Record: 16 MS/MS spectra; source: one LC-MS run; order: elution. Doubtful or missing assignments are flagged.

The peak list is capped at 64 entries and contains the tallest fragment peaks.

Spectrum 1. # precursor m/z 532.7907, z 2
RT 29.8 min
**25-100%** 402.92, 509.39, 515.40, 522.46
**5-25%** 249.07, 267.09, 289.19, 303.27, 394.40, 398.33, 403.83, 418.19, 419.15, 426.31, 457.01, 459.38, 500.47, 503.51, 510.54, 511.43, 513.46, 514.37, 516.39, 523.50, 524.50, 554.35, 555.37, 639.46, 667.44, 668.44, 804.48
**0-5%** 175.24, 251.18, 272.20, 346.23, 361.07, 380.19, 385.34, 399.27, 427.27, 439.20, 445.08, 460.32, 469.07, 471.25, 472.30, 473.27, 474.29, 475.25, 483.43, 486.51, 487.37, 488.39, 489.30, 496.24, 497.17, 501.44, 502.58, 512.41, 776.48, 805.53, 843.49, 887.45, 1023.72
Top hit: FIHLQHNR
Confidence: 99%
Precursor mass error: -0.7 ppm
Intensity explained: 37%
Protein: Lumican (LUM, P51884)
Protein positions: 163-170
Measured neutral mass: 1063.567 Da
Peptide ends: one end was not made by the enzyme
Peak identities:
| m/z | ion |
|---|---|
| 175.24 | y(1) +R |
| 289.19 | y(2) +N |
| 426.31 | y(3) +H |
| 554.35 | y(4) +Q |
| 667.44 | y(5) +L |
| 804.48 | y(6) +H |
| 402.92 | y(6)^2 |
| 459.38 | y(7)^2 +I |
| 398.33 | b(3) +FIH |
| 511.43 | b(4) +L |
| 639.46 | b(5) +Q |
| 776.48 | b(6) +H |
| 272.20 | y(2)-17 |
| 380.19 | b(3)-18 |
| 399.27 | b(3) isotope |
| 427.27 | y(3) isotope |
| 512.41 | b(4) isotope |
| 555.37 | y(4) isotope |
| 668.44 | y(5) isotope |
| 805.53 | y(6) isotope |

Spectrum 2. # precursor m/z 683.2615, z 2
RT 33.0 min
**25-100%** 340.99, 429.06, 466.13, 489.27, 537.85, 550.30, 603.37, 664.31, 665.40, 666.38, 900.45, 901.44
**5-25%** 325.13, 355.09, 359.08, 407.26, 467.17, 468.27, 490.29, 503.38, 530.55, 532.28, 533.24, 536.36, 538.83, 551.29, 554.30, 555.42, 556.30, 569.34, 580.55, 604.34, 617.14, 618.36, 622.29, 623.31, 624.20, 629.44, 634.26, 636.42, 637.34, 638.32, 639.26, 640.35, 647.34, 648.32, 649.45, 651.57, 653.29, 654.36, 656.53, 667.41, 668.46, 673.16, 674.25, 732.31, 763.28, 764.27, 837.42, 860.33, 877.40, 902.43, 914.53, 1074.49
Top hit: C(+71.04)MC(+57.02)PAENPGC(+57.02)R
Confidence: 70%
Measured neutral mass: 1364.508 Da
Peak identities:
| m/z | ion |
|---|---|
| 489.27 | y(4) |
| 603.37 | y(5) +N |
| 732.31 | y(6) +E |
| 900.45 | y(8) +PA |
| 466.13 | b(3) +C(+71.04)MC(+57.02) |
| 634.26 | b(5) +PA |
| 763.28 | b(6) +E |
| 877.40 | b(7) +N |
| 860.33 | b(7)-17 |
| 467.17 | b(3) isotope |
| 490.29 | y(4) isotope |
| 604.34 | y(5) isotope |
| 764.27 | b(6) isotope |
| 901.44 | y(8) isotope |

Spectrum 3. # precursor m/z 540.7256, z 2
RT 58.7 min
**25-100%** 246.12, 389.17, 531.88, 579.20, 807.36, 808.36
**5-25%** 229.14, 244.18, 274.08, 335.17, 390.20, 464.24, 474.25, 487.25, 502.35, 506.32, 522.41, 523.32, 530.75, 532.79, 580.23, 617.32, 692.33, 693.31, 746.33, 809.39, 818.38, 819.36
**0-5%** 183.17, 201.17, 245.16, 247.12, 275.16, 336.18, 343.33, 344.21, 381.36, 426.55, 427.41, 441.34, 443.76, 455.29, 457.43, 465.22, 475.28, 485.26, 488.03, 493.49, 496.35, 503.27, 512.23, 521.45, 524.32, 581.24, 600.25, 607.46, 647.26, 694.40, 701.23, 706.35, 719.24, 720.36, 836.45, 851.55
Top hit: C(+57.02)LDIDEC(+57.02)R
Confidence: 99%
Precursor mass error: -0.9 ppm
Intensity explained: 67%
Protein: Fibulin-5 (FBLN5, Q9UBX5)
Measured neutral mass: 1079.437 Da
Peptide ends: one end was not made by the enzyme
Peak identities:
| m/z | ion |
|---|---|
| 335.17 | y(2) +C(+57.02)R |
| 464.24 | y(3) +E |
| 579.20 | y(4) +D |
| 692.33 | y(5) +I |
| 807.36 | y(6) +D |
| 274.08 | b(2) +C(+57.02)L |
| 389.17 | b(3) +D |
| 502.35 | b(4) +I |
| 617.32 | b(5) +D |
| 746.33 | b(6) +E |
| 246.12 | a(2) |
| 474.25 | a(4) |
| 531.88 | precursor-18^2 |
| 390.20 | b(3) isotope |
| 465.22 | y(3) isotope |
| 503.27 | b(4) isotope |
| 580.23 | y(4) isotope |
| 693.31 | y(5) isotope |
| 808.36 | y(6) isotope |

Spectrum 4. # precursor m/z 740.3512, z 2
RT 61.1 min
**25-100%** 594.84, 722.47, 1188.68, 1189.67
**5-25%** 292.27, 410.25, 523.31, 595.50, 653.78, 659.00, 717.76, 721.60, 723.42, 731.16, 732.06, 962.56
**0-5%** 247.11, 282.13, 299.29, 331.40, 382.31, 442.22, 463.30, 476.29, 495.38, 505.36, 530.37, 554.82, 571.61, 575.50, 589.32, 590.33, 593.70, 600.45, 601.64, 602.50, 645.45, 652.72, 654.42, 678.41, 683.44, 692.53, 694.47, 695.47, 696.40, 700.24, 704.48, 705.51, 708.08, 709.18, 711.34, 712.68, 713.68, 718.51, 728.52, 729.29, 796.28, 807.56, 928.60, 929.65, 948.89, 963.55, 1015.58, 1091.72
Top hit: YKPES(+27.99)EELTAER
Confidence: 85%
Precursor mass error: -0.7 ppm
Intensity explained: 48%
Protein: Protein disulfide-isomerase (P4HB, P07237)
Protein positions: 327-338
Measured neutral mass: 1478.688 Da
Peak identities:
| m/z | ion |
|---|---|
| 476.29 | y(4) |
| 962.56 | y(8) |
| 1091.72 | y(9) +E |
| 1188.68 | y(10) +P |
| 594.84 | y(10)^2 |
| 659.00 | y(11)^2 +K |
| 292.27 | b(2) +YK |
| 731.16 | precursor-18^2 |
| 963.55 | y(8) isotope |
| 1189.67 | y(10) isotope |

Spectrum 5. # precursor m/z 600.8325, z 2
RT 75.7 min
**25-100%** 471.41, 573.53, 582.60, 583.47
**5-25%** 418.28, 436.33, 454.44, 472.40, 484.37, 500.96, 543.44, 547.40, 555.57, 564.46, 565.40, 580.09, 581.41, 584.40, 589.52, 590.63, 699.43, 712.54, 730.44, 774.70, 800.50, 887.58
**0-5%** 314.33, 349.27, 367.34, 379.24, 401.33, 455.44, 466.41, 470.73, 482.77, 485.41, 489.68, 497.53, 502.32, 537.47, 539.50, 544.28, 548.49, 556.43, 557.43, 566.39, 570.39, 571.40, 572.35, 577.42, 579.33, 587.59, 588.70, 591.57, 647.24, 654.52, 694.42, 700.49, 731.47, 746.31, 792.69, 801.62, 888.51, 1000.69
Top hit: SIISTVEPAQR
Confidence: 99%
Precursor mass error: -0.5 ppm
Intensity explained: 47%
Protein: Phosphoglucomutase-1 (PGM1, P36871)
Protein positions: 42-52
Measured neutral mass: 1199.650 Da
Peptide ends: one end was not made by the enzyme
Peak identities:
| m/z | ion |
|---|---|
| 471.41 | y(4) |
| 699.43 | y(6) +VE |
| 800.50 | y(7) +T |
| 887.58 | y(8) +S |
| 1000.69 | y(9) +I |
| 500.96 | y(9)^2 |
| 314.33 | b(3) +SII |
| 401.33 | b(4) +S |
| 502.32 | b(5) +T |
| 730.44 | b(7) +VE |
| 484.37 | b(5)-18 |
| 583.47 | b(6)-18 |
| 712.54 | b(7)-18 |
| 472.40 | y(4) isotope |
| 584.40 | b(6)-18 isotope |
| 700.49 | y(6) isotope |
| 731.47 | b(7) isotope |
| 801.62 | y(7) isotope |
| 888.51 | y(8) isotope |

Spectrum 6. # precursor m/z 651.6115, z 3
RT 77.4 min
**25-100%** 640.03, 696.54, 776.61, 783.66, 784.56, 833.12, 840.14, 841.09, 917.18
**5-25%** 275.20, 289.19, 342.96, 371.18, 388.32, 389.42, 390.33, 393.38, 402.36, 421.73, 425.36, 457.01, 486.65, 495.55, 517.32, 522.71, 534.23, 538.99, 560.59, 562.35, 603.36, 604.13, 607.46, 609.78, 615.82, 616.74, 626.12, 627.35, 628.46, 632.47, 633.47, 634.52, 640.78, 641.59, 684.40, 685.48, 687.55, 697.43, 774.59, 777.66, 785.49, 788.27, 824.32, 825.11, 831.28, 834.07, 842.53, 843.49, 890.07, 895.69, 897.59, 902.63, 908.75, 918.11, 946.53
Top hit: C(+71.04)NLC(+57.02)GEESFGTGSDHLR
Confidence: 75%
Measured neutral mass: 1951.813 Da
Peak identities:
| m/z | ion |
|---|---|
| 425.36 | y(3) +HLR |
| 627.35 | y(5) +SD |
| 684.40 | y(6) +G |
| 393.38 | y(7)^2 +T |
| 842.53 | y(8) +G |
| 421.73 | y(8)^2 |
| 495.55 | y(9)^2 +F |
| 538.99 | y(10)^2 +S |
| 603.36 | y(11)^2 +E |
| 696.54 | y(13)^2 +GE |
| 776.61 | y(14)^2 +C(+57.02) |
| 833.12 | y(15)^2 +L |
| 289.19 | b(2) +C(+71.04)N |
| 402.36 | b(3) +L |
| 562.35 | b(4) +C(+57.02) |
| 890.07 | y(16)^2 or b(16)^2 |
| 685.48 | y(6) isotope |
| 843.49 | y(8) isotope |

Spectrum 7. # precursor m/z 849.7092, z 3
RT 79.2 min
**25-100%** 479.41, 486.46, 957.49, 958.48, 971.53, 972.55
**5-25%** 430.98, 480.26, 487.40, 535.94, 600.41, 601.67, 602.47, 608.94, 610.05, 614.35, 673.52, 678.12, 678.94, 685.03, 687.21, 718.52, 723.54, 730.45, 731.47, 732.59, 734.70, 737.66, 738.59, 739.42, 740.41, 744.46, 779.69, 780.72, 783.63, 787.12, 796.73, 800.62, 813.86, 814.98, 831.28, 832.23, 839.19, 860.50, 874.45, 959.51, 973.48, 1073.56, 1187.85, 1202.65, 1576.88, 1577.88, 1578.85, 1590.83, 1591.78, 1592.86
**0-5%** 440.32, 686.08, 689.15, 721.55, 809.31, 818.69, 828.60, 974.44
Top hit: RGEQC(+57.02)VDIDEC(+71.04)TIPPYC(+57.02)HQR
Confidence: 90%
Precursor mass error: -1.7 ppm
Intensity explained: 42%
Protein: EGF-containing fibulin-like extracellular matrix protein 1 (EFEMP1, Q12805)
Protein positions: 208-227
Measured neutral mass: 2546.106 Da
Peak identities:
| m/z | ion |
|---|---|
| 440.32 | y(3) +HQR |
| 600.41 | y(4) +C(+57.02) |
| 860.50 | y(6) +PY |
| 957.49 | y(7) +P |
| 479.41 | y(7)^2 |
| 535.94 | y(8)^2 +I |
| 673.52 | y(10)^2 +C(+71.04)T |
| 737.66 | y(11)^2 +E |
| 730.45 | b(6) |
| 1073.56 | b(9) +DID |
| 1202.65 | b(10) +E |
| 601.67 | b(10)^2 |
| 739.42 | b(12)^2 +C(+71.04)T |
| 1590.83 | b(13) +I |
| 486.46 | y(11)-18^3 |
| 614.35 | b(5)-17 |
| 787.12 | b(13)-18^2 or y(12)-17^2 |
| 731.47 | b(6) isotope |
| 1591.78 | b(13) isotope |

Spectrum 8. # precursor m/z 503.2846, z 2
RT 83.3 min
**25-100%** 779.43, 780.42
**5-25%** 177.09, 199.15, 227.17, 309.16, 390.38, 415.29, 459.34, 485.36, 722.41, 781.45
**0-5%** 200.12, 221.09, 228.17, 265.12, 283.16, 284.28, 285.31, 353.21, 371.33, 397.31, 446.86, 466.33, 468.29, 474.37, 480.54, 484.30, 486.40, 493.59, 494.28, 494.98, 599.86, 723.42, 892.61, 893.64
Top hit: ILGPLS(+27.99)YSK
Confidence: 70%
Other possibilities: ILGPLSYS(+27.99)K, 10%
Same sequence; the site is what is uncertain.
Measured neutral mass: 1004.555 Da
Peak identities (best match):
| m/z | ion |
|---|---|
| 397.31 | y(3) +YSK |
| 722.41 | y(6) +PLS(+27.99) |
| 779.43 | y(7) +G |
| 390.38 | y(7)^2 |
| 892.61 | y(8) +L |
| 446.86 | y(8)^2 |
| 227.17 | b(2) +IL |
| 284.28 | b(3) +G |
| 199.15 | a(2) |
| 723.42 | y(6) isotope |
| 780.42 | y(7) isotope |
| 893.64 | y(8) isotope |

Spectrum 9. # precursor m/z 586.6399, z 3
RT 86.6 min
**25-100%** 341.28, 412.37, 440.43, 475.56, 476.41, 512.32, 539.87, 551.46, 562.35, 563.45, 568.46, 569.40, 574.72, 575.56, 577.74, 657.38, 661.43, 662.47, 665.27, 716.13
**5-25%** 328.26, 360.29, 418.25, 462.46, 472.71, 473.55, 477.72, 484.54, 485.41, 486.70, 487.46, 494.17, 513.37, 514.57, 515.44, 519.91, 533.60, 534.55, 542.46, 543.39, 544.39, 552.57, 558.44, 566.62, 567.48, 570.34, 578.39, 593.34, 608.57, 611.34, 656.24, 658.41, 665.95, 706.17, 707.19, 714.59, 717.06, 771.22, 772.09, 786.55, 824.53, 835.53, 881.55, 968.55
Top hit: (+27.99)-LGETYKDHENIVIAK
Confidence: 85%
Precursor mass error: -1.0 ppm
Intensity explained: 24%
Protein: Protein disulfide-isomerase (P4HB, P07237)
Protein positions: 410-424
Measured neutral mass: 1756.898 Da
Peak identities:
| m/z | ion |
|---|---|
| 657.38 | y(6) |
| 786.55 | y(7) +E |
| 462.46 | y(8)^2 +H |
| 519.91 | y(9)^2 +D |
| 716.13 | y(12)^2 +TYK |
| 539.87 | y(14)^3 +GE |
| 328.26 | b(3) +(+27.99)-LGE |
| 835.53 | b(7) |
| 418.25 | b(7)^2 |
| 486.70 | b(8)^2 +H |
| 551.46 | b(9)^2 +E |
| 608.57 | b(10)^2 +N |
| 714.59 | b(12)^2 +IV |
| 412.37 | y(4)-18 |
| 477.72 | b(8)-18^2 or y(12)^3 |
| 665.27 | y(11)^2 or b(11)^2 |
| 658.41 | y(6) isotope |

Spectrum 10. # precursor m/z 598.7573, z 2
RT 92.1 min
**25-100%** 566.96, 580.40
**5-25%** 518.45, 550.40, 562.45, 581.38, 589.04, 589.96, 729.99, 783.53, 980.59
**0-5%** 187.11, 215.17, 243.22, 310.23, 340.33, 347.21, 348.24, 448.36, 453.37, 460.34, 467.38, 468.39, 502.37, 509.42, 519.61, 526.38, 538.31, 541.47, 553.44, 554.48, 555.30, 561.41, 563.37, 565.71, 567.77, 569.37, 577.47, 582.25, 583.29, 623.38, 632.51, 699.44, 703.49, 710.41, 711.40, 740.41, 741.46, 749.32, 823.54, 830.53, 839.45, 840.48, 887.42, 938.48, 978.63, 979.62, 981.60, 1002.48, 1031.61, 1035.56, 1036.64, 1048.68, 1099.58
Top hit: PPDM(+15.99)YEC(+57.02)LR
Confidence: 85%
Precursor mass error: -0.1 ppm
Intensity explained: 13%
Protein: Lumican (LUM, P51884)
Protein positions: 322-330
Measured neutral mass: 1195.500 Da
Peptide ends: one end was not made by the enzyme
Peak identities:
| m/z | ion |
|---|---|
| 448.36 | y(3) +C(+57.02)LR |
| 577.47 | y(4) +E |
| 740.41 | y(5) +Y |
| 1002.48 | y(7) +DM(+15.99) |
| 1099.58 | y(8) +P |
| 550.40 | y(8)^2 |
| 749.32 | b(6) |
| 589.96 | precursor-18^2 |
| 741.46 | y(5) isotope |

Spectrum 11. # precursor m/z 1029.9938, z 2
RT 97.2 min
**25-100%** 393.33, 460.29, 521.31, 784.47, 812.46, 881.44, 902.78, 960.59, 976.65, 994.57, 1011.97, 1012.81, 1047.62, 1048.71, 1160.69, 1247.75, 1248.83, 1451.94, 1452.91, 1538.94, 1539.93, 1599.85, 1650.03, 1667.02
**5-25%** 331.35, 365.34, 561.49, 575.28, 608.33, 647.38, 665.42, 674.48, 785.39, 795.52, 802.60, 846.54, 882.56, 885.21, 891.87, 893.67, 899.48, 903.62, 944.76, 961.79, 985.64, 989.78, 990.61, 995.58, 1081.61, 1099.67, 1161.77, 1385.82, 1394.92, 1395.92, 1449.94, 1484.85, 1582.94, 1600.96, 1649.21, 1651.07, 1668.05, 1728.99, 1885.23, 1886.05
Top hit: (+27.99)-NLHQSGFSLSGTQVDEGVR
Confidence: 85%
Precursor mass error: -1.7 ppm
Intensity explained: 74%
Protein: Dihydropyrimidinase-related protein 3 (DPYSL3, Q14195)
Protein positions: 532-550
Measured neutral mass: 2057.973 Da
Peak identities:
| m/z | ion |
|---|---|
| 331.35 | y(3) +GVR |
| 460.29 | y(4) +E |
| 575.28 | y(5) +D |
| 674.48 | y(6) +V |
| 802.60 | y(7) +Q |
| 960.59 | y(9) +GT |
| 1047.62 | y(10) +S |
| 1160.69 | y(11) +L |
| 1247.75 | y(12) +S |
| 1394.92 | y(13) +F |
| 1451.94 | y(14) +G |
| 1538.94 | y(15) +S |
| 1667.02 | y(16) +Q |
| 902.78 | y(17)^2 +H |
| 393.33 | b(3) +(+27.99)-NLH |
| 521.31 | b(4) +Q |
| 608.33 | b(5) +S |
| 665.42 | b(6) +G |
| 812.46 | b(7) +F |
| 899.48 | b(8) +S |
| 1099.67 | b(10) +LS |
| 1385.82 | b(13) +GTQ |
| 1484.85 | b(14) +V |
| 1599.85 | b(15) +D |
| 1728.99 | b(16) +E |
| 647.38 | b(6)-18 |
| 795.52 | b(7)-17 |
| 881.44 | b(8)-18 |
| 994.57 | b(9)-18 |
| 1081.61 | b(10)-18 |
| 365.34 | a(3) |
| 784.47 | a(7) or y(7)-18 |
| 893.67 | b(17)^2 or y(17)-18^2 |
| 961.79 | y(9) isotope |
| 1048.71 | y(10) isotope |
| 1161.77 | y(11) isotope |
| 1248.83 | y(12) isotope |
| 1395.92 | y(13) isotope |
| 1452.91 | y(14) isotope |
| 1539.93 | y(15) isotope |
| 1600.96 | b(15) isotope |
| 1668.05 | y(16) isotope |

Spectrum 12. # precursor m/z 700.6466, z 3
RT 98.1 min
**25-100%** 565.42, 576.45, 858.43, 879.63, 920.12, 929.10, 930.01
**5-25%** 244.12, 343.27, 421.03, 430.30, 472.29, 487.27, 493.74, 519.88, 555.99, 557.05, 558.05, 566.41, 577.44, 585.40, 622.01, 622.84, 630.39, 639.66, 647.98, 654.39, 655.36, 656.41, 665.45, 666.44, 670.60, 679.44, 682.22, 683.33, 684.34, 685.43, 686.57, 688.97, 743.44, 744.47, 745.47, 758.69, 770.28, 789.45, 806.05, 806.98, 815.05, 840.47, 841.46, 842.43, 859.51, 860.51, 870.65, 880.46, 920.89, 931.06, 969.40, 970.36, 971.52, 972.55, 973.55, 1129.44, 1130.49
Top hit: C(+71.04)SYTEDAQC(+57.02)IDGTIEVPK
Confidence: 70%
Measured neutral mass: 2098.918 Da
Peak identities:
| m/z | ion |
|---|---|
| 343.27 | y(3) +VPK |
| 472.29 | y(4) +E |
| 585.40 | y(5) +I |
| 743.44 | y(7) +GT |
| 858.43 | y(8) +D |
| 971.52 | y(9) +I |
| 630.39 | y(11)^2 +QC(+57.02) |
| 655.36 | b(5) |
| 770.28 | b(6) +D |
| 969.40 | b(8) +AQ |
| 1129.44 | b(9) +C(+57.02) |
| 565.42 | b(9)^2 |
| 679.44 | b(11)^2 +ID |
| 758.69 | b(13)^2 +GT |
| 815.05 | b(14)^2 +I |
| 879.63 | b(15)^2 +E |
| 929.10 | b(16)^2 +V |
| 840.47 | y(8)-18 |
| 806.05 | b(14)-18^2 |
| 244.12 | y(2) or b(2)-18 |
| 622.01 | b(10)^2 or y(11)-17^2 |
| 920.12 | y(16)^2 or b(16)-18^2 |
| 656.41 | b(5) isotope |
| 744.47 | y(7) isotope |
| 859.51 | y(8) isotope |
| 970.36 | b(8) isotope |
| 972.55 | y(9) isotope |
| 1130.49 | b(9) isotope |

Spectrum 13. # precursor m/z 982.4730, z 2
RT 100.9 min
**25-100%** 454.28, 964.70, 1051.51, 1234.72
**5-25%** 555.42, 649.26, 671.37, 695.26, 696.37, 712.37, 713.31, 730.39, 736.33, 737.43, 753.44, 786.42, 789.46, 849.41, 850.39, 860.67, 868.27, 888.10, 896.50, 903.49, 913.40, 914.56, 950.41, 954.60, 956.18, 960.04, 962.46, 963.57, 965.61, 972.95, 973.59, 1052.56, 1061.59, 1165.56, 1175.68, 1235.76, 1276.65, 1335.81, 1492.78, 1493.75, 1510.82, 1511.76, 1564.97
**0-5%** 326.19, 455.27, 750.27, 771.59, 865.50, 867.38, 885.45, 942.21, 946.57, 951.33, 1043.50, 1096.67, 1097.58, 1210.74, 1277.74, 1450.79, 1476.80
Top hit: GNIDNN(+0.98)TPYANSFTPPIK
Confidence: 45%
Other possibilities: GN(+0.98)IDNNTPYANSFTPPIK, 25%; GNIDN(+0.98)NTPYANSFTPPIK, 25%
Same sequence; the site is what is uncertain.
Protein: EGF-like repeat and discoidin I-like domain-containing protein 3 (EDIL3, O43854)
Protein positions: 273-290
Measured neutral mass: 1962.931 Da
Peak identities (best match):
| m/z | ion |
|---|---|
| 454.28 | y(4) |
| 555.42 | y(5) +T |
| 789.46 | y(7) +SF |
| 903.49 | y(8) +N |
| 1234.72 | y(11) +PYA |
| 1335.81 | y(12) +T |
| 1450.79 | y(13) +N(+0.98) |
| 1564.97 | y(14) +N |
| 730.39 | b(7) |
| 1061.59 | b(10) +PYA |
| 1175.68 | b(11) +N |
| 1510.82 | b(14) +SFT |
| 771.59 | y(7)-18 |
| 885.45 | y(8)-18 |
| 712.37 | b(7)-18 |
| 713.31 | b(7)-17 |
| 1043.50 | b(10)-18 |
| 1492.78 | b(14)-18 |
| 1493.75 | b(14)-17 |
| 962.46 | a(9) |
| 455.27 | y(4) isotope |
| 1235.76 | y(11) isotope |
| 1511.76 | b(14) isotope |

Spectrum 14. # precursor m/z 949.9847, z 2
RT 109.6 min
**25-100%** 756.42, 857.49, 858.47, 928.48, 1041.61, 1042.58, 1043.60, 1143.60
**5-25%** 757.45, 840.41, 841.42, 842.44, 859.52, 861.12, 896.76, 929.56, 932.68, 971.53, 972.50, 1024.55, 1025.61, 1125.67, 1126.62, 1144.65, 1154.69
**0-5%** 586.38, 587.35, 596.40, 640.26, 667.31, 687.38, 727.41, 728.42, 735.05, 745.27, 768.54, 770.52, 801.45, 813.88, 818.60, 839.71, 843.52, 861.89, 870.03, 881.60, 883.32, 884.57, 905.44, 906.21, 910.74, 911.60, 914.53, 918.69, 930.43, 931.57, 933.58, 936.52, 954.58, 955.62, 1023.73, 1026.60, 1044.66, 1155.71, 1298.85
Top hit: AC(+57.02)LQNSAIIATPEQLQAA
Confidence: 90%
Precursor mass error: -1.0 ppm
Intensity explained: 76%
Protein: Aggrecan core protein (ACAN, P16112)
Protein positions: 174-191
Measured neutral mass: 1897.955 Da
Peptide ends: one end was not made by the enzyme
Peak identities:
| m/z | ion |
|---|---|
| 756.42 | y(7) |
| 857.49 | y(8) +T |
| 928.48 | y(9) +A |
| 1041.61 | y(10) +I |
| 1154.69 | y(11) +I |
| 587.35 | b(5) |
| 745.27 | b(7) +SA |
| 971.53 | b(9) +II |
| 1042.58 | b(10) +A |
| 1143.60 | b(11) +T |
| 1023.73 | y(10)-18 |
| 728.42 | b(7)-17 |
| 841.42 | b(8)-17 |
| 954.58 | b(9)-17 |
| 1025.61 | b(10)-17 |
| 1125.67 | b(11)-18 |
| 757.45 | y(7) isotope |
| 842.44 | b(8)-17 isotope |
| 929.56 | y(9) isotope |
| 972.50 | b(9) isotope |
| 1026.60 | b(10)-17 isotope |
| 1043.60 | b(10) isotope |
| 1144.65 | b(11) isotope |
| 1155.71 | y(11) isotope |

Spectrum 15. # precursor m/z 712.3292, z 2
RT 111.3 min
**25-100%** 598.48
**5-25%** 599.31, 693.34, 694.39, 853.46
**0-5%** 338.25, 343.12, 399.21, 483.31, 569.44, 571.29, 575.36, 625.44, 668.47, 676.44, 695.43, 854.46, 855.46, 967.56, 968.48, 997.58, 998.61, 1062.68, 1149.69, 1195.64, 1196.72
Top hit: DIPMNPMC(+71.04)IYR
Confidence: 70%
Measured neutral mass: 1422.644 Da
Peak identities:
| m/z | ion |
|---|---|
| 338.25 | y(2) +YR |
| 625.44 | y(4) +C(+71.04)I |
| 853.46 | y(6) +PM |
| 967.56 | y(7) +N |
| 1195.64 | y(9) +PM |
| 598.48 | y(9)^2 |
| 571.29 | b(5) |
| 668.47 | b(6) +P |
| 854.46 | y(6) isotope |
| 968.48 | y(7) isotope |
| 1196.72 | y(9) isotope |

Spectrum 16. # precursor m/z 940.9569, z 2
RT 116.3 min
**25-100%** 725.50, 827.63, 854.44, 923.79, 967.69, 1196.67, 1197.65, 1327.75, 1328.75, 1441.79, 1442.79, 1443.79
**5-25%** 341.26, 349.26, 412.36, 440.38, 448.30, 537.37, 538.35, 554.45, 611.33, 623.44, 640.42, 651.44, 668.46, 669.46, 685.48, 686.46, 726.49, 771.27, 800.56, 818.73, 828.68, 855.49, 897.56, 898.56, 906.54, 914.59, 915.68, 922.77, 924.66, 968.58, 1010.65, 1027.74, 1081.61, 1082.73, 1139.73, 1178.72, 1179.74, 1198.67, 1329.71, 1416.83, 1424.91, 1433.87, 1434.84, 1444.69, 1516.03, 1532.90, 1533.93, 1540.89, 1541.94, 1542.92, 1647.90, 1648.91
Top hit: LNLVNMN(+0.98)NIENYVDSK
Confidence: 90%
Other possibilities: LNLVNMNN(+0.98)IENYVDSK, 10%
Same sequence; the site is what is uncertain.
Precursor mass error: +0.4 ppm
Intensity explained: 80%
Protein: Fibroleukin (FGL2, Q14314)
Protein positions: 161-176
Measured neutral mass: 1879.899 Da
Peak identities (best match):
| m/z | ion |
|---|---|
| 349.26 | y(3) +DSK |
| 448.30 | y(4) +V |
| 611.33 | y(5) +Y |
| 725.50 | y(6) +N |
| 854.44 | y(7) +E |
| 967.69 | y(8) +I |
| 1081.61 | y(9) +N |
| 1196.67 | y(10) +N(+0.98) |
| 1327.75 | y(11) +M |
| 1441.79 | y(12) +N |
| 1540.89 | y(13) +V |
| 771.27 | y(13)^2 |
| 827.63 | y(14)^2 +L |
| 341.26 | b(3) +LNL |
| 440.38 | b(4) +V |
| 554.45 | b(5) +N |
| 685.48 | b(6) +M |
| 800.56 | b(7) +N(+0.98) |
| 914.59 | b(8) +N |
| 1027.74 | b(9) +I |
| 1433.87 | b(12) +ENY |
| 1532.90 | b(13) +V |
| 1647.90 | b(14) +D |
| 1178.72 | y(10)-18 |
| 1179.74 | y(10)-17 |
| 537.37 | b(5)-17 |
| 668.46 | b(6)-17 |
| 897.56 | b(8)-17 |
| 1010.65 | b(9)-17 |
| 1139.73 | b(10)-17 |
| 1416.83 | b(12)-17 |
| 1516.03 | b(13)-17 |
| 412.36 | a(4) |
| 538.35 | b(5)-17 isotope |
| 669.46 | b(6)-17 isotope |
| 686.46 | b(6) isotope |
| 726.49 | y(6) isotope |
| 855.49 | y(7) isotope |
| 968.58 | y(8) isotope |
| 1082.73 | y(9) isotope |
| 1197.65 | y(10) isotope |
| 1328.75 | y(11) isotope |
| 1434.84 | b(12) isotope |
| 1442.79 | y(12) isotope |
| 1533.93 | b(13) isotope |
| 1541.94 | y(13) isotope |
| 1648.91 | b(14) isotope |

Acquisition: This sample is of Homo sapiens origin. Conditions of this sample: material: carotid atherosclerotic plaque tissue; clinical group: carotid atherosclerosis; method: SDS-PAGE in-gel tryptic digest, label-free LC-MS/MS; fraction: gel band 9. Cleaved with trypsin. Precursors were fragmented using CID. Fragment tolerance: 0.5 m/z.